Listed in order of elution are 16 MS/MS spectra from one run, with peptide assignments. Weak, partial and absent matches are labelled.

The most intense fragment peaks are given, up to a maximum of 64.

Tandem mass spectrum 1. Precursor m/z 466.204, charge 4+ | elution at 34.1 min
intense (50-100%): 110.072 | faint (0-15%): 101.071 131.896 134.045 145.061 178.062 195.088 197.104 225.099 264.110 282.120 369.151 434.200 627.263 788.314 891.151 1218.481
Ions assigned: imm(Q) 101.071
Candidate peptides:
- [+229.1629]-GLAQWVDS[+79.9663]YYAS[+79.9663]L 20%
- [+229.1629]-GLAQWVDSYY[+79.9663]AS[+79.9663]L 10%
- [+229.1629]-GLAQWVDSY[+79.9663]Y[+79.9663]ASL 10%
- [+229.1629]-GLAQWVDSY[+79.9663]YAS[+79.9663]L 5%
Localization is not certain.

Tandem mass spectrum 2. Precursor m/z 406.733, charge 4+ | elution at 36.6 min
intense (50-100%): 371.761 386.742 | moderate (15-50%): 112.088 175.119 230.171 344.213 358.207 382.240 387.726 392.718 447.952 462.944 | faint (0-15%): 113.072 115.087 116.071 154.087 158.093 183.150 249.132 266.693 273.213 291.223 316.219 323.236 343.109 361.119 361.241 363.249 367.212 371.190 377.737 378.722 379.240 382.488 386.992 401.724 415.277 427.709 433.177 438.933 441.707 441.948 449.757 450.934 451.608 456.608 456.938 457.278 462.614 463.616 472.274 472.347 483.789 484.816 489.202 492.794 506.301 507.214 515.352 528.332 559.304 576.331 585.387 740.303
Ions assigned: y1 +R 175.119, y2^2 +K[+229.1629] 266.693, y3^2 +I 323.236, y4^2 +P 371.761, b1 +[+229.1629]-N 344.213, b2 +Q 472.274, b3 +S 559.304, b4^2 +R 358.207, b5^2 +S[+79.9663] 441.707, y1-NH3 158.093, y2-NH3 515.352, y4-NH3^2 363.249, b5-H3PO4^2 392.718, a1 316.219, precursor-H3PO4^4 382.240, imm(R-NH3) 112.088, cleaved tag 230.171, precursor-H3PO4^4 iso1 382.488
Candidate peptides:
- [+229.1629]-NQSRS[+79.9663]PIK[+229.1629]R 98%
Theoretical neutral mass: 1622.9023 Da
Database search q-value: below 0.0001
Stretches of unproven order: none

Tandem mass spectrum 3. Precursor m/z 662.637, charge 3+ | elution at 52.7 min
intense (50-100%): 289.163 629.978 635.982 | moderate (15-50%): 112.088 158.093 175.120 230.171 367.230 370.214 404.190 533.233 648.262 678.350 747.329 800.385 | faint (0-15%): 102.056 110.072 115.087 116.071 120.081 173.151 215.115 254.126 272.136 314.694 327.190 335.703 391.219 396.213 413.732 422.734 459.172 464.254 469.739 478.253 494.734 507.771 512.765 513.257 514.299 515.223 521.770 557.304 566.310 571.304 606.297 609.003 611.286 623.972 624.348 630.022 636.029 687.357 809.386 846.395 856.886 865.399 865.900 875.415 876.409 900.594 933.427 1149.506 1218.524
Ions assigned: y1 +R 175.120, y3 +GG 289.163, y4 +D 404.190, y5 +E 533.233, y6 +D 648.262, y7 +V 747.329, y8 +V 846.395, y9 +S 933.427, y11 +SE 1149.506, b1 +[+229.1629]-H 367.230, b2 +F 514.299, b3^2 +R 335.703, y1-NH3 158.093, y2-NH3 215.115, y3-NH3 272.136, y5-H2O 515.223, y12-H3PO4 1218.524, b3-NH3^2 327.190, b4-H3PO4^2 370.214, b5-H3PO4^2 413.732, b6-H3PO4^2 478.253, b7-H3PO4^2 521.770, b8-H3PO4^2 571.304, b8-H2O^2 611.286, b10-H3PO4^2 678.350, b12-H3PO4^2 800.385, precursor-H3PO4^3 629.978, int VDED 459.172, imm(E) 102.056, imm(H) 110.072, imm(R-NH3) 112.088, imm(F) 120.081, cleaved tag 230.171
Candidate peptides:
- [+229.1629]-HFRS[+79.9663]SESVVDEDGGR 98%
Theoretical neutral mass: 1984.8843 Da
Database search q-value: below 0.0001
Stretches of unproven order: S5-E6

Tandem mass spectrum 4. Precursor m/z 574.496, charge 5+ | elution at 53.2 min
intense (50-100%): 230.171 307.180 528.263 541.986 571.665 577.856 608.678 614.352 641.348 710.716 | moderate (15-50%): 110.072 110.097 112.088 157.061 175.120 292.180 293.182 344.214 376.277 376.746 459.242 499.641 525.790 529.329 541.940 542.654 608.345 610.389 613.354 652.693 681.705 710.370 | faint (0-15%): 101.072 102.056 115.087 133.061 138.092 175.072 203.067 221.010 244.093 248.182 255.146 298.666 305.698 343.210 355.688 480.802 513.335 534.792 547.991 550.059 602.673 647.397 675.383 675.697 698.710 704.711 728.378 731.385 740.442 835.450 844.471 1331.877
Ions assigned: y1 +K[+229.1629] 376.277, y2 +H 513.335, y3 +P 610.389, y3^2 305.698, y6^2 +PPR 480.802, y7^2 +P 529.329, y8^2 +P 577.856, y11^3 +SVR 499.641, y12^3 +E 542.654, y13^3 +S 571.665, y14^3 +Q 614.352, y15^3 +D 652.693, y16^3 +S 681.705, y17^3 +S 710.716, b1 +[+229.1629]-N 344.214, b2 +D 459.242, y9-NH3^2 647.397, y11-NH3^2 740.442, b3-H3PO4 528.263, b4-H3PO4 641.348, b5-H3PO4 728.378, int SS-H2O 157.061, int SS 175.072, int SD 203.067, int DQ 244.093, int SVR 343.210, imm(Q) 101.072, imm(E) 102.056, imm(H) 110.072, imm(R-NH3) 112.088, cleaved tag 230.171
Candidate peptides:
- [+229.1629]-NDS[+79.9663]LSSDQSESVRPPPPRPHK[+229.1629] 90%
Theoretical neutral mass: 2867.4333 Da
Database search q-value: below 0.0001
Stretches of unproven order: S3-L4, S11-R13, P16-R18

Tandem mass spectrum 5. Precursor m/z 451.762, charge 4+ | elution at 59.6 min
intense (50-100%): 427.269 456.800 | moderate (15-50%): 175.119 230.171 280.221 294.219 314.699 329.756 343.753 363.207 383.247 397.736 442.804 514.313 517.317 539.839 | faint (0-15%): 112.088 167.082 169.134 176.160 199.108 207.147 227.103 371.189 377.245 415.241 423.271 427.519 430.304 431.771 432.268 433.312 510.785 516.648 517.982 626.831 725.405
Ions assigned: y1 +R 175.119, y3 +TR 432.268, y5^2 +PV 314.699, b1^2 +[+229.1629]-K[+229.1629] 294.219, b2^2 +V 343.753, b4^2 +PE 456.800, y3-NH3 415.241, y4-NH3 514.313, y7-H3PO4^2 397.736, y9-H3PO4^2 510.785, b6-H3PO4^2 539.839, precursor-H3PO4^4 427.269, int PE-CO 199.108, int PE 227.103, imm(R-NH3) 112.088, cleaved tag 230.171, precursor-H3PO4^4 iso1 427.519
Candidate peptides:
- [+229.1629]-K[+229.1629]VPEPS[+79.9663]PVTRR 99%
Theoretical neutral mass: 1803.0174 Da
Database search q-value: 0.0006
Stretches of unproven order: P3-E4, P5-S6, P7-V8, T9-R10

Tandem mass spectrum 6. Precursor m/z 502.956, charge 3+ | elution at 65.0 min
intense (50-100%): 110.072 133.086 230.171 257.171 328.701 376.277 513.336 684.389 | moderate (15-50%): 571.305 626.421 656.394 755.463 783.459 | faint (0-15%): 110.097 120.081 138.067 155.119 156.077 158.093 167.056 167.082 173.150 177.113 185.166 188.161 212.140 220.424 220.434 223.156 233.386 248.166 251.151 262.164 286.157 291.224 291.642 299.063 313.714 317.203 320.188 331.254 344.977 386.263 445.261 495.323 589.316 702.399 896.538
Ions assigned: y1 +K[+229.1629] 376.277, y2 +H 513.336, y2^2 257.171, y3 +L 626.421, y3^2 313.714, b1 +[+229.1629]-S 317.203, b2 +Q 445.261, y2-H2O 495.323, b4-H3PO4 571.305, b5-H3PO4 684.389, b6-H3PO4 783.459, b7-H3PO4 896.538, int LH-CO 223.156, int LH 251.151, imm(H) 110.072, cleaved tag 230.171
Candidate peptides:
- [+229.1629]-SQGS[+79.9663]LVLHK[+229.1629] 99%
Theoretical neutral mass: 1505.8373 Da
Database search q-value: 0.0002
Stretches of unproven order: G3-V6

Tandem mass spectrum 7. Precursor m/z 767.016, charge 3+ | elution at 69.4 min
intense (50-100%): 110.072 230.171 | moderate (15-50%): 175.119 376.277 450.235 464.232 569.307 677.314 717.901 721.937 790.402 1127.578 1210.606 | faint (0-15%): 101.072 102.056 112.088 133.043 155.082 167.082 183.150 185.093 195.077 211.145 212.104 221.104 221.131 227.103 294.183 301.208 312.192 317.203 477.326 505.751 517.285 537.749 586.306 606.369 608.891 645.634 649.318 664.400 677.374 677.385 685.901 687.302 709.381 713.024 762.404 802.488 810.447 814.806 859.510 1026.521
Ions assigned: y1 +R 175.119, b1 +[+229.1629]-S 317.203, b3 +AE 517.285, b4 +C[+57.0215] 677.314, b5 +L 790.402, b6^2 +H 464.232, b7^2 +M[+15.9949] 537.749, y5-H3PO4 569.307, y7-H3PO4 810.447, y9-H3PO4 1026.521, y10-H3PO4 1127.578, b10-H2O^2 687.302, a4 649.318, a5 762.404, imm(Q) 101.072, imm(E) 102.056, imm(H) 110.072, imm(R-NH3) 112.088, imm(C(cam)) 133.043, cleaved tag 230.171
Candidate peptides:
- [+229.1629]-SAEC[+57.0215]LHM[+15.9949]TSELQPS[+79.9663]LDR 99%
Theoretical neutral mass: 2298.0224 Da
Stretches of unproven order: A2-E3, T8-D16

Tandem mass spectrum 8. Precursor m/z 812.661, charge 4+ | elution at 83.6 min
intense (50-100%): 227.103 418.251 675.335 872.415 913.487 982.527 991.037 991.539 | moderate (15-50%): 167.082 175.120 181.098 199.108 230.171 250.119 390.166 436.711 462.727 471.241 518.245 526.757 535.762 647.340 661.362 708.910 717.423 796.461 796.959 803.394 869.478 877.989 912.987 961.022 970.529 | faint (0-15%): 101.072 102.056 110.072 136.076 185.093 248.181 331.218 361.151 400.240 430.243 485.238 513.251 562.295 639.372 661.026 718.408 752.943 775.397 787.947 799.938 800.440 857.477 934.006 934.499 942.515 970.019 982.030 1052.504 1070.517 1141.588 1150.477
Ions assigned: y1 +R 175.120, y4 +APS 430.243, y13^2 717.423, y14^2 +A 752.943, y15^2 +S 796.461, y16^2 +Y 877.989, y17^2 +E 942.515, y18^2 +P 991.037, y18^3 661.026, b1 +[+229.1629]-T 331.218, b2 +S 418.251, b4 +PC[+57.0215] 675.335, b5 +Q 803.394, y13-NH3^2 708.910, y15-NH3^2 787.947, y16-NH3^2 869.478, y17-NH3^2 934.006, y18-H2O^2 982.030, y18-NH3^2 982.527, b2-H2O 400.240, b6-H3PO4 872.415, b8-H3PO4 1070.517, b8-H2O 1150.477, a4 647.340, a5 775.397, int SP-H2O 167.082, int PT-H2O 181.098, int SP 185.093, int PT 199.108, int PE 227.103, int PEY 390.166, imm(Q) 101.072, imm(E) 102.056, imm(Y) 136.076, cleaved tag 230.171, y18^3 iso1 661.362, y15^2 iso1 796.959, y18^2 iso1 991.539
Candidate peptides:
- [+229.1629]-TSPC[+57.0215]QS[+79.9663]PTVPEYSAPSLPIRPSRAPSR 98%
Theoretical neutral mass: 3246.6060 Da
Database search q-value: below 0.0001
Stretches of unproven order: P3-C4, S6-V9, P15-R23, A24-S26

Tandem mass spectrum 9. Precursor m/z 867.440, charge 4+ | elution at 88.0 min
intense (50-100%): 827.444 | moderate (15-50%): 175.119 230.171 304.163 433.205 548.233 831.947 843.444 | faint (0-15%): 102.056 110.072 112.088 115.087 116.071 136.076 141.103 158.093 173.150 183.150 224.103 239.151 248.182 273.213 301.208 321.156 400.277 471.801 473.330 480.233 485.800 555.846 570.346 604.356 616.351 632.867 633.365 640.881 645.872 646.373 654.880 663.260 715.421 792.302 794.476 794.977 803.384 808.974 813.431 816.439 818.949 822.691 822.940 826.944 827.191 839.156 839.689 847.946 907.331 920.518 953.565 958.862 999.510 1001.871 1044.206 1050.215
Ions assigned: y1 +R 175.119, y2 +E 304.163, y3 +E 433.205, y4 +D 548.233, y5 +D 663.260, y6 +E 792.302, y7 +D 907.331, b1 +[+229.1629]-A 301.208, b2 +V 400.277, b4 +SE 616.351, b5 +V 715.421, b7^2 +VR 485.800, y1-NH3 158.093, b7-NH3 953.565, b10-H3PO4^2 604.356, b11-H3PO4^2 654.880, a1 273.213, imm(E) 102.056, imm(R-NH3) 112.088, cleaved tag 230.171
Candidate peptides:
- [+229.1629]-AVSEVVRPAS[+79.9663]TPPIM[+15.9949]ASAIK[+229.1629]DEDDEER 75%
- [+229.1629]-AVSEVVRPAST[+79.9663]PPIM[+15.9949]ASAIK[+229.1629]DEDDEER 25%
Localization is not certain.

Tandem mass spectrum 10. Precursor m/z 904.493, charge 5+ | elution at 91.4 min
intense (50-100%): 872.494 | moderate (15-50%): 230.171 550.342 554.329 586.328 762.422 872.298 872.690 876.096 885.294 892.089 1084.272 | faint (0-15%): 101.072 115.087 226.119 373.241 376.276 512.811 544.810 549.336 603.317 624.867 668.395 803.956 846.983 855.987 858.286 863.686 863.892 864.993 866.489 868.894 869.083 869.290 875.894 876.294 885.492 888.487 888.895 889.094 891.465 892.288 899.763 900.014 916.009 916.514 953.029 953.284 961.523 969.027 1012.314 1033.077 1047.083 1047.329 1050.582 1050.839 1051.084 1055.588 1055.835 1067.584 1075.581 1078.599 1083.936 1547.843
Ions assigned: y1 +K[+229.1629] 376.276, y3 +SS 550.342, y5 +PD 762.422, y6 +E 891.465, y7^2 +K[+229.1629] 624.867, y11^2 803.956, y13^2 +PQ 916.514, y26^3 1083.936, b7^2 544.810, b4-CH4SO 668.395, b8-H3PO4^2 586.328, imm(Q) 101.072, cleaved tag 230.171
Candidate peptides:
- [+229.1629]-M[+15.9949]NQLLSRT[+79.9663]PALSPQRPLTTQQPQSGTLK[+229.1629]EPDSSK[+229.1629] 65%
- [+229.1629]-M[+15.9949]NQLLSRTPALS[+79.9663]PQRPLTTQQPQSGTLK[+229.1629]EPDSSK[+229.1629] 15%
Localization is not certain.

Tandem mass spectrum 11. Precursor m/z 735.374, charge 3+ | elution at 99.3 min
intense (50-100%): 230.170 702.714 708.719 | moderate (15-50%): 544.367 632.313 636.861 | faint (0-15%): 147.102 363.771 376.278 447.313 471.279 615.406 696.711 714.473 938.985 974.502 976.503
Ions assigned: y1 +K[+229.1629] 376.278, y2 +A 447.313, y3 +P 544.367, y4 +A 615.406, y5 +V 714.473, y10^2 636.861, b3-H3PO4 471.279, b10-H3PO4^2 632.313, precursor-H3PO4^3 702.714, cleaved tag 230.170
Candidate peptides:
- [+229.1629]-TAS[+79.9663]FSESRADEVAPAK[+229.1629] 45%
- [+229.1629]-T[+79.9663]ASFSESRADEVAPAK[+229.1629] 40%
- [+229.1629]-TASFS[+79.9663]ESRADEVAPAK[+229.1629] 10%
Localization is not certain.

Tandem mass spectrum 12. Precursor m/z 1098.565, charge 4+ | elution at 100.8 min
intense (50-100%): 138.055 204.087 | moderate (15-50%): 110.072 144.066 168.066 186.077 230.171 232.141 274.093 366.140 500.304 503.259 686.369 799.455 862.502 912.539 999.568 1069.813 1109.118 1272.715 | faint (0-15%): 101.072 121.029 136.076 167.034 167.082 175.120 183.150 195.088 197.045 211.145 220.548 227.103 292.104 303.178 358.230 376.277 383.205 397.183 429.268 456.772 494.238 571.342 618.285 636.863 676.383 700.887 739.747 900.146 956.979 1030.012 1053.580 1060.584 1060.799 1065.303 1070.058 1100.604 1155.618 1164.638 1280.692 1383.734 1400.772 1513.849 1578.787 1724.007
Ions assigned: y1 +R 175.120, y2 +G 232.141, y5 +AAE 503.259, y6 +D 618.285, y10 1272.715, y10^2 636.863, y11 +Q 1400.772, y11^2 700.887, y12 +L 1513.849, y14 +PL 1724.007, y14^2 862.502, y19^2 1060.584, y20^2 +P 1109.118, y20^3 739.747, y24^2 1280.692, b2 +[+229.1629]-GA 358.230, b3 +A 429.268, b4 +A 500.304, b5 +A 571.342, b6 +D 686.369, b7 +L 799.455, b8 +L 912.539, b9 +S 999.568, y20-NH3^2 1100.604, y21-NH3^2 1164.638, b11-H3PO4 1155.618, int PL-CO 183.150, int HG 195.088, int PL 211.145, int PE 227.103, int PGGGQ 397.183, int PPGGGQ 494.238, imm(Q) 101.072, imm(H) 110.072, cleaved tag 230.171
Candidate peptides:
- [+229.1629]-GAAAADLLSSS[+79.9663]PESQHGGTQPPGGGQPLLQPTK[+229.1629]VDAAEGR 70%
- [+229.1629]-GAAAADLLSS[+79.9663]SPESQHGGTQPPGGGQPLLQPTK[+229.1629]VDAAEGR 15%
- [+229.1629]-GAAAADLLSSSPES[+79.9663]QHGGTQPPGGGQPLLQPTK[+229.1629]VDAAEGR 10%
Localization is not certain.

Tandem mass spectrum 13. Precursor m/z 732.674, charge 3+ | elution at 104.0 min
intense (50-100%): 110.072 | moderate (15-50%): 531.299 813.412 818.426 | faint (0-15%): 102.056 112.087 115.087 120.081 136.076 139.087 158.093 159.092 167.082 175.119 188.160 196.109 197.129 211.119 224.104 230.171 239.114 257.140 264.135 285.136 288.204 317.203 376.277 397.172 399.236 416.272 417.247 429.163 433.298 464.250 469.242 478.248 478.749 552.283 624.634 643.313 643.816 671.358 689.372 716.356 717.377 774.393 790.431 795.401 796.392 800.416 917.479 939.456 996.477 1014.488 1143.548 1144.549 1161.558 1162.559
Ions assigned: y1 +R 175.119, y2 +L 288.204, y3 +E 417.247, y6 +PSD 716.356, y7 +P 813.412, b1 +[+229.1629]-S 317.203, b2 +V 416.272, b3 +D 531.299, b4 +W 717.377, b5 +T 818.426, b6^2 +H 478.248, y1-NH3 158.093, y3-H2O 399.236, y7-H2O 795.401, y7-NH3 796.392, y9-H3PO4 939.456, y10-H3PO4 996.477, y11-H3PO4 1143.548, b5-H2O 800.416, b6-H2O^2 469.242, b10-H3PO4^2 643.313, a5 790.431, int TH-CO 211.119, int TH 239.114, int HF-CO 257.140, int HF 285.136, int PPSD 397.172, int PSDE 429.163, imm(E) 102.056, imm(H) 110.072, imm(R-NH3) 112.087, imm(F) 120.081, imm(W) 159.092, cleaved tag 230.171, b6^2 iso1 478.749, b10-H3PO4^2 iso1 643.816, y11-H3PO4 iso1 1144.549
Candidate peptides:
- [+229.1629]-SVDWTHFGGS[+79.9663]PPSDELR 98%
Theoretical neutral mass: 2194.9888 Da
Stretches of unproven order: F7-S10, P12-D14

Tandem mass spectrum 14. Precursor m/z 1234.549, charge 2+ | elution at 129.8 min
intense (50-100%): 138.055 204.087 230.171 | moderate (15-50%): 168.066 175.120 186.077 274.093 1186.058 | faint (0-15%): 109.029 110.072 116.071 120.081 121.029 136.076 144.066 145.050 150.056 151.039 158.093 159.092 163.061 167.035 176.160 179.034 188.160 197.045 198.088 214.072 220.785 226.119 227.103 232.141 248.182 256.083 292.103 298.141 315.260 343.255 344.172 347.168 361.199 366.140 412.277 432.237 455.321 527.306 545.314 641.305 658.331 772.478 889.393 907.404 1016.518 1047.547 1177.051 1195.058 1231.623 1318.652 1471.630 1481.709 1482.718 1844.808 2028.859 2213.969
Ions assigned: y1 +R 175.120, y2 +W 361.199, y3 +A 432.237, y5 +PE 658.331, y10 1231.623, y11 +S 1318.652, y12 +Y 1481.709, b1 +[+229.1629]-L 343.255, b3 +SD 545.314, y1-NH3 158.093, y2-NH3 344.172, y5-NH3 641.305, b2-H2O 412.277, b3-H2O 527.306, b6-H3PO4 889.393, b11-H3PO4 1471.630, a1 315.260, int PEA 298.141, imm(F) 120.081, imm(Y) 136.076, imm(W) 159.092, cleaved tag 230.171
Candidate peptides:
- [+229.1629]-LSDC[+57.0215]S[+79.9663]DYSGQFLQPEAWR 80%
- [+229.1629]-LSDC[+57.0215]SDY[+79.9663]SGQFLQPEAWR 10%
Localization is not certain.

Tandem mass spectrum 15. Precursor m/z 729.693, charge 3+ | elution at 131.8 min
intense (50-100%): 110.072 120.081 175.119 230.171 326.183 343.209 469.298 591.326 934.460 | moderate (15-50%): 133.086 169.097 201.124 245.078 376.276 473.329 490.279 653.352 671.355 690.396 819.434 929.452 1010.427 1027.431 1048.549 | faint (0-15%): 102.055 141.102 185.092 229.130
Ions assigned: y1 +R 175.119, y3 +PA 343.209, y4 +F 490.279, y5 +T 591.326, y6 +V 690.396, y7 +E 819.434, y8 +D 934.460, b8 1027.431, y2-NH3 229.130, y3-NH3 326.183, b3-H3PO4 469.298, b5-H3PO4 671.355, b8-H3PO4 929.452, int PA-CO 141.102, int PA 169.097, int IS 201.124, int DE 245.078, imm(E) 102.055, imm(F) 120.081, cleaved tag 230.171
Candidate peptides:
- [+229.1629]-GS[+79.9663]ISDGSNILDEVTFPAR 85%
- [+229.1629]-GSIS[+79.9663]DGSNILDEVTFPAR 10%
Localization is not certain.
Theoretical neutral mass: 2186.0459 Da
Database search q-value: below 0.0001
Stretches of unproven order: G1-N8, P16-A17

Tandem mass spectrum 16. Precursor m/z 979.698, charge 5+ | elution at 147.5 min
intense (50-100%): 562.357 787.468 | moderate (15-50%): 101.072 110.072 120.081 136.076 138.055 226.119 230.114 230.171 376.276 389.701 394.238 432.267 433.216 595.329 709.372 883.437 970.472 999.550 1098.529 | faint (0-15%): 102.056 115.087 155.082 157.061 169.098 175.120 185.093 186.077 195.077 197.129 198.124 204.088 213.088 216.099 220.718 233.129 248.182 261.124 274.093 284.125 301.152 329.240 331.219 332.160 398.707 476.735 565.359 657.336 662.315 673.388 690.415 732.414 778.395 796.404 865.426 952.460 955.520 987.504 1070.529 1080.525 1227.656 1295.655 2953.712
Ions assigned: y1 +K[+229.1629] 376.276, y2 +W 562.357, y3 +Q 690.415, y4 +P 787.468, y4^2 394.238, y6 +PD 999.550, y8 +DL 1227.656, b1 +[+229.1629]-T 331.219, b2 +T 432.267, b3 +Y 595.329, b4 +N 709.372, b5 +S 796.404, b6 +S 883.437, b7 +S 970.472, b8 +Q 1098.529, y3-NH3 673.388, b5-H2O 778.395, b6-H2O 865.426, b7-H2O 952.460, b8-H2O 1080.525, a8 1070.529, int PD-CO 185.093, int PQ-CO 198.124, int PD 213.088, int SQ 216.099, int PQ 226.119, int TQ 230.114, int PY-CO 233.129, int PY 261.124, int TQA 301.152, int PYA 332.160, int PYATTQ 662.315, imm(Q) 101.072, imm(E) 102.056, imm(H) 110.072, imm(Y) 136.076, cleaved tag 230.171
Candidate peptides:
- [+229.1629]-TTYNSSSQITQAT[+79.9663]PYATTQILHSNSIHELAVDLPDPQWK[+229.1629] 35%
- [+229.1629]-TTYNSSSQIT[+79.9663]QATPYATTQILHSNSIHELAVDLPDPQWK[+229.1629] 10%
- [+229.1629]-TTYNSSSQITQATPYATTQILHSNS[+79.9663]IHELAVDLPDPQWK[+229.1629] 10%
- [+229.1629]-TTYNSSSQITQATPYATTQILHS[+79.9663]NSIHELAVDLPDPQWK[+229.1629] 10%
Localization is not certain.

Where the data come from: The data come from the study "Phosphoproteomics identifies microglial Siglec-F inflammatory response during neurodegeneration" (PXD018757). In terms of species, the sample is from Mus musculus. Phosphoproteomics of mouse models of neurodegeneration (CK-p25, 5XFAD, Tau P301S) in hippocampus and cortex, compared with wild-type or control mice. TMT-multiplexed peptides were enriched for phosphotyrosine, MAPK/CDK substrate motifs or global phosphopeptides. The sample: method: TMT labelled, phosphopeptide enrichment, LC-MS/MS. The protease used was trypsin. Fragmentation by HCD.